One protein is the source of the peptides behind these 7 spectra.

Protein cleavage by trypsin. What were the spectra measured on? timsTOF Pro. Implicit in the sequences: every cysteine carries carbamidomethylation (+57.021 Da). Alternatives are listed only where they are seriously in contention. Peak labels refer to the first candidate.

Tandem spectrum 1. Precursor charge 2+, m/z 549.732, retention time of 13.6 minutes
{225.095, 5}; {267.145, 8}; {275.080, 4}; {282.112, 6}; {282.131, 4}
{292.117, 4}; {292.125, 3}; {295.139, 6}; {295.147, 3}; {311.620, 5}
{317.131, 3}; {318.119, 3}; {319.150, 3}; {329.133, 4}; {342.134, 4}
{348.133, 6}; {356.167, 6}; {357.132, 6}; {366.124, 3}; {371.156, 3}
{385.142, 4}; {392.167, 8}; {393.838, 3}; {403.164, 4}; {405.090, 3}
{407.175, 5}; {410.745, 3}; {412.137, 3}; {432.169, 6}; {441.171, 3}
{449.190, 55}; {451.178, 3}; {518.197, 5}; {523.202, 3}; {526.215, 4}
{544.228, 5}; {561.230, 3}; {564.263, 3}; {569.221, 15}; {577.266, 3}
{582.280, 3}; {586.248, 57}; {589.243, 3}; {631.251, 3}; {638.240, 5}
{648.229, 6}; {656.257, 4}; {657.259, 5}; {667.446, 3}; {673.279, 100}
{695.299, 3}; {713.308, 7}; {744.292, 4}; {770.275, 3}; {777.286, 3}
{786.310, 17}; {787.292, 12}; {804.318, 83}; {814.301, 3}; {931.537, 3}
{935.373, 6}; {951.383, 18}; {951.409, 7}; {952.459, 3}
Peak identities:
225.095  int SH
267.145  a2
275.080  int GGC
295.139  b2
318.119  y2-NH3
392.167  y3
412.137  int HGGC
449.190  y4
569.221  y5-NH3
586.248  y5
656.257  y6-NH3
673.279  y6
786.310  y7-H2O
787.292  y7-NH3
804.318  y7
951.383  y8
What it could be:
- FFMSHGGCR (confidence 0.99)

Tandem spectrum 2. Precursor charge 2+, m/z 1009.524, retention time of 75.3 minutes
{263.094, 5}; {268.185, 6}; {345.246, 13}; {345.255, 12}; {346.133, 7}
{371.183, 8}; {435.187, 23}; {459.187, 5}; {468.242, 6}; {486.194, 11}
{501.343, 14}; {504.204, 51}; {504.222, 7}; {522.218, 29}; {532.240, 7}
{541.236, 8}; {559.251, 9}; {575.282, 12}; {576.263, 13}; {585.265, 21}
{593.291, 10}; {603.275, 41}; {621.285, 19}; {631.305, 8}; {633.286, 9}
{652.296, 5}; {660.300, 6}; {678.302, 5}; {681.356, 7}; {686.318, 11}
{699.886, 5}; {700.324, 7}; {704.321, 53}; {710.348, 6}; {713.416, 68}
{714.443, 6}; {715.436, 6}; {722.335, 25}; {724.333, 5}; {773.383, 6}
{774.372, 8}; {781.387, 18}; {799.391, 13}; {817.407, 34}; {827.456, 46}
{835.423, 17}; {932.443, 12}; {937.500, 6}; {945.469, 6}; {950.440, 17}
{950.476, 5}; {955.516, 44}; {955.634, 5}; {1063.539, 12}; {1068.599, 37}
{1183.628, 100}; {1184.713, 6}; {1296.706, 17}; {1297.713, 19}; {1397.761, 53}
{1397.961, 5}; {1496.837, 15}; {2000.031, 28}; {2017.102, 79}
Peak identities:
345.246  y3
435.187  b4
468.242  int PDGVV
501.343  y5
504.204  b5-H2O
522.218  b5
593.291  a6
603.275  b6-H2O
621.285  b6
704.321  b7-H2O
713.416  y7
722.335  b7
817.407  b8-H2O
827.456  y8
835.423  b8
932.443  b9-H2O
937.500  y9-H2O
950.440  b9
955.516  y9
1063.539  b10
1068.599  y10
1183.628  y11
1296.706  y12
1297.713  y12 iso1
1397.761  y13
1496.837  y14
What it could be:
- AFDTSVTIDIQNPDGVVVK (confidence 0.99)

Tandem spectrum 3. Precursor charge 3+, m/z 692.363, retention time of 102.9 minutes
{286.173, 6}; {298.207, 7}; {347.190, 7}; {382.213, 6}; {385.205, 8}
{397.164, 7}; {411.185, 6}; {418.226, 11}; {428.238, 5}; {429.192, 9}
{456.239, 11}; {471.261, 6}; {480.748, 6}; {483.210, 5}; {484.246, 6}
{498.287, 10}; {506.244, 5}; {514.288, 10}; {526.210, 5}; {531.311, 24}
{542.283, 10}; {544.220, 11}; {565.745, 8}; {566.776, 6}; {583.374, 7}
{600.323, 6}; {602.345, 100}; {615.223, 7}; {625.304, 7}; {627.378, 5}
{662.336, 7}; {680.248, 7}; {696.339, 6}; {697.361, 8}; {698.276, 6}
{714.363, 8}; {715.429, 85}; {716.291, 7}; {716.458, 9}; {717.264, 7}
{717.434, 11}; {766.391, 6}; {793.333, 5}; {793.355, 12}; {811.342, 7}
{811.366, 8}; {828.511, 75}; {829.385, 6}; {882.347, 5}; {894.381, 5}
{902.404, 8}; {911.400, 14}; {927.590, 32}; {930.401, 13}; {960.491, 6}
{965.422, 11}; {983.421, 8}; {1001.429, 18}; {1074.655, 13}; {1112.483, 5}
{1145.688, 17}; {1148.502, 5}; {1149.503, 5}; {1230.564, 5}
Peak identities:
286.173  int LTA
347.190  y3
385.205  int ALAE
418.226  y4
429.192  int PETT
514.288  y5-NH3
531.311  y5
602.345  y6
615.223  b6
715.429  y7
811.342  b8-H2O
828.511  y8
902.404  a9
927.590  y9
930.401  b9
983.421  b10-H2O
1001.429  b10
1074.655  y10
1145.688  y11
1148.502  b11
1149.503  b11 iso1
What it could be:
- GDDPETTLTAFVLIALAEAK (confidence 0.99)

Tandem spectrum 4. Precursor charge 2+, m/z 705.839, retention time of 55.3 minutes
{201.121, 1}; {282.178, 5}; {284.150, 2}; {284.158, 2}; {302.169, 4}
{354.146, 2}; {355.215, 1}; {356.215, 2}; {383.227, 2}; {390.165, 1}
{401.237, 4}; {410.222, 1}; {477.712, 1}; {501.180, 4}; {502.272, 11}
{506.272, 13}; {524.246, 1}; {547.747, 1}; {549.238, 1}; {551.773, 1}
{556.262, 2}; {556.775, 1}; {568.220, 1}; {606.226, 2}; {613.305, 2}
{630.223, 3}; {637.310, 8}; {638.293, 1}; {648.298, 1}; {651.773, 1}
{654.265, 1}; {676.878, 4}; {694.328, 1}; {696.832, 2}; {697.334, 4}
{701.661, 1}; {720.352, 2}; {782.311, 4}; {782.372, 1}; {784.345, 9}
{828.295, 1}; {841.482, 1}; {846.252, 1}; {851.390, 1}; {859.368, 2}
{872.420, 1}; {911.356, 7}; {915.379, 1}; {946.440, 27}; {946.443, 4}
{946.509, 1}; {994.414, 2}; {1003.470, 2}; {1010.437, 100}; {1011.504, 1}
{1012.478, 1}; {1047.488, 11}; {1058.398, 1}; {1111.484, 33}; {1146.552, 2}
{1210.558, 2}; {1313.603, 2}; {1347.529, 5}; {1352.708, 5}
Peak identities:
201.121  b2
282.178  b3-H2O
284.158  int TVT-H2O
302.169  int TVT
383.227  b4-H2O
401.237  b4
506.272  y4
637.310  y5
696.832  precursor-H2O 2+
697.334  precursor-NH3 2+
784.345  y6
946.440  y8-CH4SO
1010.437  y8
1047.488  y9-CH4SO
1111.484  y9
1146.552  y10-CH4SO
1210.558  y10
What it could be:
- VTVTPEM(+15.99)MPSFR (confidence 0.98)

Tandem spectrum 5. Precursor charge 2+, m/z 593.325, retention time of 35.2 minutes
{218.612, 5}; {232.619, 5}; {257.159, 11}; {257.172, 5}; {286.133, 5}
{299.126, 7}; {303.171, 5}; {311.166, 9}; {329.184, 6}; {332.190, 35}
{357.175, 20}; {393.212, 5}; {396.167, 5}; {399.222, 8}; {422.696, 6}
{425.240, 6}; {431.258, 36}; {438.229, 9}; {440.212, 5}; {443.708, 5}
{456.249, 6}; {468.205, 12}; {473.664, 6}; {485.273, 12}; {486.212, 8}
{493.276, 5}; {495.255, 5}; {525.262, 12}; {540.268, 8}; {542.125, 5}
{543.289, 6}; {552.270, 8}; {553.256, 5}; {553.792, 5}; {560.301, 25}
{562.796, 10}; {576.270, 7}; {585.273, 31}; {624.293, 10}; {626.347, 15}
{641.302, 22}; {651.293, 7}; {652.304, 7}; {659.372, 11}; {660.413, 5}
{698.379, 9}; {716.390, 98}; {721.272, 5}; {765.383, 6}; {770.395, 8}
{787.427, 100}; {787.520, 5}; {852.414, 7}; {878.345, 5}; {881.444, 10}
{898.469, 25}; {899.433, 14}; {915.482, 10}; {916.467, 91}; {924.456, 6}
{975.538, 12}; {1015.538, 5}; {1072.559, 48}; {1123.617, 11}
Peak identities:
257.159  y2-H2O
332.190  y3
357.175  int GVEA
399.222  b4
431.258  y4
560.301  y5
626.347  b7
659.372  y6
698.379  y7-H2O
716.390  y7
770.395  y8-NH3
787.427  y8
916.467  y9
1015.538  y10
1072.559  y11
What it could be:
- LGVEAGVEVGQK (confidence 0.99)

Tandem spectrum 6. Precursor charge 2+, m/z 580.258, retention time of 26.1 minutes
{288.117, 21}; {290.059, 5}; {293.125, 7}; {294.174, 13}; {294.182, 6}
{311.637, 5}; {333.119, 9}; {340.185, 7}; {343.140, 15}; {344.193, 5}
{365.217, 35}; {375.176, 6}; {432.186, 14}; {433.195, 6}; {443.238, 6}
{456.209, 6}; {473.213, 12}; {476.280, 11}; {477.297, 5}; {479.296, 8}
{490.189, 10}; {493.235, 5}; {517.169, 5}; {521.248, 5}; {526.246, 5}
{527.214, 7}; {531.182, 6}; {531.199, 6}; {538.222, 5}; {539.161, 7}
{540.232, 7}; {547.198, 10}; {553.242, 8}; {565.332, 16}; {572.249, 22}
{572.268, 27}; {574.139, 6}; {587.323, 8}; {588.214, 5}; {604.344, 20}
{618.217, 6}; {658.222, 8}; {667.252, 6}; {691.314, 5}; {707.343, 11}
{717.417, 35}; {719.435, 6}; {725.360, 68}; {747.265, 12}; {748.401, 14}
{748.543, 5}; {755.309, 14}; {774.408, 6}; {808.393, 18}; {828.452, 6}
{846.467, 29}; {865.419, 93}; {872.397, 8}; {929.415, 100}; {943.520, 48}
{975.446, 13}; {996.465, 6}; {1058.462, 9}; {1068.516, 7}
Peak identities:
288.117  b3
294.182  y2
365.217  y3
432.186  int CSIA
456.209  y8-H2O 2+
531.182  b5-CH4SO
565.332  y5
618.217  b6-CH4SO
707.343  y6-H2O
725.360  y6
808.393  y7-CH4SO
865.419  y8-CH4SO
872.397  y7
929.415  y8
1058.462  y9
What it could be:
- TEGM(+15.99)CSIAFK (confidence 0.99)

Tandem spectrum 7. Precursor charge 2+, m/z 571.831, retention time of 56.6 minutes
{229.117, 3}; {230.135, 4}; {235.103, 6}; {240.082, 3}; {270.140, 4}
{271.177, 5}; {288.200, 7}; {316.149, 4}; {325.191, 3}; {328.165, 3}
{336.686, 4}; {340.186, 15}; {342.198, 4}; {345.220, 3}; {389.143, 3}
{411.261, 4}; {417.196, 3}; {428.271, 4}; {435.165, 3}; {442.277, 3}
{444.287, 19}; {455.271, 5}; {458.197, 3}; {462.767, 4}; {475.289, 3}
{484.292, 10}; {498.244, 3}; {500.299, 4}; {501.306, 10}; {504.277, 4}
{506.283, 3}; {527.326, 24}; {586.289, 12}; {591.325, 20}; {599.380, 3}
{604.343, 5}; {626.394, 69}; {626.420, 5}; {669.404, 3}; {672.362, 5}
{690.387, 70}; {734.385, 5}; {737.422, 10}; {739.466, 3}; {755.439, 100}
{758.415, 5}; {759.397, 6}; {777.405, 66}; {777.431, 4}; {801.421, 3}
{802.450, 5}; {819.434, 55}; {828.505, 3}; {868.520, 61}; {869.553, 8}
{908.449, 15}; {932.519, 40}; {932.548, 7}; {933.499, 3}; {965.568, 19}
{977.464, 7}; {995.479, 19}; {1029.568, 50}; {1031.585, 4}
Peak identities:
340.186  int PLE
342.198  int LEV
345.220  y3
444.287  y4
506.283  y9-H2O 2+
527.326  y5-CH4SO
586.289  int PLEVM(+15.99)
591.325  y5
626.394  y6-CH4SO
690.387  y6
755.439  y7-CH4SO
801.421  y7-H2O
819.434  y7
868.520  y8-CH4SO
932.519  y8
965.568  y9-CH4SO
1029.568  y9
What it could be:
- LPLEVM(+15.99)VVAR (confidence 0.99)
Probable co-eluting peptide: FSMSSVTDLR (2+, m/z 571.78): y2 288.200, y4 504.277, y7 777.405, y8 908.449, y9 995.479

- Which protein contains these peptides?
  Complement component c3b, tandem duplicate 2 (LOC116065646, A0A8C9XMR8, Sander lucioperca).